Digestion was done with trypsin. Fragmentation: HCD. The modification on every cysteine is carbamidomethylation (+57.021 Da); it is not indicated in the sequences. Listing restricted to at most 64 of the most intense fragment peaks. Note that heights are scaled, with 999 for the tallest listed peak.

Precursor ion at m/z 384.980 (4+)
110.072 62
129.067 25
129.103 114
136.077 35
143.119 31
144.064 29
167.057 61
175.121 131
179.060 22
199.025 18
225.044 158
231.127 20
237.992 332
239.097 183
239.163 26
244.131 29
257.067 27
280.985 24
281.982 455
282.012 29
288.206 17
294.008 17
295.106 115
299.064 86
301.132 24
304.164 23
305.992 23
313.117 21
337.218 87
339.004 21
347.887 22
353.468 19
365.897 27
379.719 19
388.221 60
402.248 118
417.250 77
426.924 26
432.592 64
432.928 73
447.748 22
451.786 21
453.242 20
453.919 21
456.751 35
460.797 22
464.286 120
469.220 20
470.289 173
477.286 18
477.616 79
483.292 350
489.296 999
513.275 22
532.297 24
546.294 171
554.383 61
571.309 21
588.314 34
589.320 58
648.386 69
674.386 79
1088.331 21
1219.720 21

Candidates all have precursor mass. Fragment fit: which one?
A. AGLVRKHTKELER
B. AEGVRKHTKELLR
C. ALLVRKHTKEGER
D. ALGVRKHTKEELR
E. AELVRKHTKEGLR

A; AGLVRKHTKELER.

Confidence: fairly confident
Explained peaks: 110.072 = imm. H; 129.067 = b2; 175.121 = y1; 304.164 = y2; 388.221 = y6++; 417.250 = y3; 432.592 = y10+++; 432.928 = y10+++ M+1; 447.748 = y7-H2O++; 456.751 = y7++; 470.289 = y11+++; 489.296 = y12+++; 546.294 = y4; 648.386 = y10++; 674.386 = y5